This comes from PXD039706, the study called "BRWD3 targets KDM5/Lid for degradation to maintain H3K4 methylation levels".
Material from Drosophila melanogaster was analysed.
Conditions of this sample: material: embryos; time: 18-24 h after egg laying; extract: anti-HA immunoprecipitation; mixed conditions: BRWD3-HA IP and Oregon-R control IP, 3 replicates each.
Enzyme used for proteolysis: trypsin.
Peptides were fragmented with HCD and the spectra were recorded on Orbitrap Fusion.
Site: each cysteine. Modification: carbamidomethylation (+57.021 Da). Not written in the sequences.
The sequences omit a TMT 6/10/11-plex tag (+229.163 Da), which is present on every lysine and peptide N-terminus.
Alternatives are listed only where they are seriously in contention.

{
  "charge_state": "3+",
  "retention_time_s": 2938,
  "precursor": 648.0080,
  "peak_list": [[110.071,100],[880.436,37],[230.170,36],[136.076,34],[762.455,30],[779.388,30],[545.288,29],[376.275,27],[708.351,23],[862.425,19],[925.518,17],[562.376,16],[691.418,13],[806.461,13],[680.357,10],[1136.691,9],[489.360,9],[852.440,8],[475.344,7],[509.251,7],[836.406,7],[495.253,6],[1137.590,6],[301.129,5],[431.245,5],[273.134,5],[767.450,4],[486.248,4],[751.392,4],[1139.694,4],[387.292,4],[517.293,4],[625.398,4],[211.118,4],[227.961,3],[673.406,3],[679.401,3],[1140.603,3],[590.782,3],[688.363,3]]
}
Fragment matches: 376.275 (y1), 475.344 (y2), 562.376 (y3), 691.418 (y4), 762.455 (y5), 925.518 (y6), 431.245 (b2), 545.288 (b3), 708.351 (b4), 779.388 (b5), 880.436 (b6), 509.251 (b7^2+), 590.782 (b8^2+), 673.406 (y4-H2O), 862.425 (b6-H2O), 517.293 (a3), 680.357 (a4), 751.392 (a5), 852.440 (a6), 273.134 (int(HY-CO)), 301.129 (int(HY)), 110.071 (H immonium), 136.076 (Y immonium), 230.170 (cleaved tag)
Leading candidate: SNNYATHYAESVK
Probability: 99%
PTMs: only the fixed ones
Molecular formula: C80[13C]8H134N20[15N]2O27
Monoisotopic mass: 1940.9998 Da
Error: +1.2 ppm
Bonds covered: 11 of 12
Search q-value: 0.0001
Measured neutral mass: 1941.002 Da
Order taken from the database: S1-N2